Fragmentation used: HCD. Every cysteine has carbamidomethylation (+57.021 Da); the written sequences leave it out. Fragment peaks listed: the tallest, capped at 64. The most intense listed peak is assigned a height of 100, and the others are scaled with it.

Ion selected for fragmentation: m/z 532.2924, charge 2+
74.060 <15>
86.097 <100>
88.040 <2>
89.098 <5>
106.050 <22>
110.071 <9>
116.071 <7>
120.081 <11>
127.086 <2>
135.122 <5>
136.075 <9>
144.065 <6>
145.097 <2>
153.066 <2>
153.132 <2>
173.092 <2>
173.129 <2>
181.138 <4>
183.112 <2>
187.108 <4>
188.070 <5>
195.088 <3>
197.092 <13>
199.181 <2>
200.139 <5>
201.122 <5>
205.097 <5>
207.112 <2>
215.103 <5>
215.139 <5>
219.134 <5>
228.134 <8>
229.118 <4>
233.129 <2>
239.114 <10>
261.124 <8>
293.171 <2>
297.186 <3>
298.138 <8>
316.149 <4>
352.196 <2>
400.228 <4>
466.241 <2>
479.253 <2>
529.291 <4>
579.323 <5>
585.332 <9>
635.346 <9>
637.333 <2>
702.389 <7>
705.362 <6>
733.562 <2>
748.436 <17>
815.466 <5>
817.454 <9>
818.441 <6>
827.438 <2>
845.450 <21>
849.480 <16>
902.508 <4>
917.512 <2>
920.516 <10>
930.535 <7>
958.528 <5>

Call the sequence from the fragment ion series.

The neutral mass of the precursor (m/z 532.2924, 2+) is 1062.570 Da.

y ions in order from the C-terminus, measured from water plus a proton (19.018):
y1 106.050: +87.032 = S
y2 219.134: +113.084 = L/I
y4 479.253: +260.119 = tentatively L/I + M(+15.99), or P + Y, order unknown
y5 635.346: +156.093 = R
y6 748.436: +113.090 = L/I
y7 849.480: +101.044 = T
y8 920.516: +71.036 = A
How far from the last y ion to MH+? 143.06 = T with the terminal +42.01

b series, reading in from the N-terminus, initial value a proton (1.007):
b1 144.065: +143.058 = T with the terminal +42.01
b2 215.103: +71.038 = A
b3 316.149: +101.046 = T
b5 585.332: +269.183 = tentatively L/I + R, order unknown
b7 845.450: +260.118 = tentatively L/I + M(+15.99), or P + Y, order unknown
b8 958.528: +113.078 = L/I
Last b ion to MH+ minus water: 87.04 = S

These steps get as far as [+42.0106]-TATLR{260.118}LS, leaving the gaps open. L stands for leucine or isoleucine, which have the same mass.

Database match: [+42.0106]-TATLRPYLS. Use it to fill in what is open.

PY weighs 260.116, for the gap of 260.118.
Its calculated mass is 1062.571 Da, and the precursor gives 1062.570.

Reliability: confident
What each peak is:
- 74.060: immonium T
- 86.097: immonium L/I
- 88.040: y1-H2O
- 106.050: y1
- 116.071: a1
- 136.075: immonium Y
- 144.065: b1
- 145.097: int AT-CO
- 173.092: int AT
- 187.108: a2
- 197.092: b2-H2O
- 201.122: y2-H2O
- 215.103: b2
- 215.139: int TL
- 219.134: y2
- 233.129: int PY-CO
- 261.124: int PY
- 293.171: b5^2
- 298.138: b3-H2O
- 316.149: b3
- 479.253: y4
- 585.332: b5
- 635.346: y5
- 748.436: y6
- 817.454: a7
- 827.438: b7-H2O
- 845.450: b7
- 849.480: y7
- 902.508: y8-H2O
- 920.516: y8
- 930.535: a8
- 958.528: b8